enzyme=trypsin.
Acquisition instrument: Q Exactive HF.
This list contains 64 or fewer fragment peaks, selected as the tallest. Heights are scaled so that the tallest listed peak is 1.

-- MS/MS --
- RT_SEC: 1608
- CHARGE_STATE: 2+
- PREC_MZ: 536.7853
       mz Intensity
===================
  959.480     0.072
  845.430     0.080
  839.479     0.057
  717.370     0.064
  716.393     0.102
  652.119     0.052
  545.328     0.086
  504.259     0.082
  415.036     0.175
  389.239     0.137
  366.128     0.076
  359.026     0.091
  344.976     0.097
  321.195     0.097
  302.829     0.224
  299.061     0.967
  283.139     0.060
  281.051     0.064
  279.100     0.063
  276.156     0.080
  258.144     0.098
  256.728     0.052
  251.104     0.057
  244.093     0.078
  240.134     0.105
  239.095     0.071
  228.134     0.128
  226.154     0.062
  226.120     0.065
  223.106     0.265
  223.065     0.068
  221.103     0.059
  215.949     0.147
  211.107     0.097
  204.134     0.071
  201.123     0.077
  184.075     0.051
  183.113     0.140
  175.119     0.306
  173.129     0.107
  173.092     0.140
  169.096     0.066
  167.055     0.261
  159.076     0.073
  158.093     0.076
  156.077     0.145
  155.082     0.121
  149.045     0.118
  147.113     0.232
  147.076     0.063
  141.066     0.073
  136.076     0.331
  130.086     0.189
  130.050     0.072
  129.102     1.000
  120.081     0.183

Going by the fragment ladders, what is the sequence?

The precursor has m/z 536.7853 and charge 2+, which gives a neutral mass of 1071.556 Da.

From the C-terminus, the y series, with water plus one proton (19.018) as its origin:
y1 147.113: +128.095 = K
y2 276.156: +129.043 = E
y3 389.239: +113.083 = L/I
y(n) 545.328: +156.089 = perhaps R, or G + V (order unknown)
y(n) 716.393: +171.065 = perhaps G + N (order unknown)
y(n) 845.430: +129.037 = E
y(n) 959.480: +114.050 = N
Intact peptide (MH+) less the final y ion: 113.08 = L/I

These steps get as far as LNE[gap 171.065][gap 156.089]LEK, leaving the gaps open. L = Leu or Ile.

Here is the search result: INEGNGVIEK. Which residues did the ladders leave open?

The gap of 171.065 is GN, calculated 171.064.
The gap of 156.089 is GV, calculated 156.090.
The peptide's calculated mass is 1071.556 Da.

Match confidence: 0.99
Ion assignments:
147.11 → y1
276.16 → y2
389.24 → y3
545.33 → y5
716.39 → y7
845.43 → y8
959.48 → y9
228.13 → b2
129.10 → y1-H2O
130.09 → y1-NH3
258.14 → y2-H2O
211.11 → b2-NH3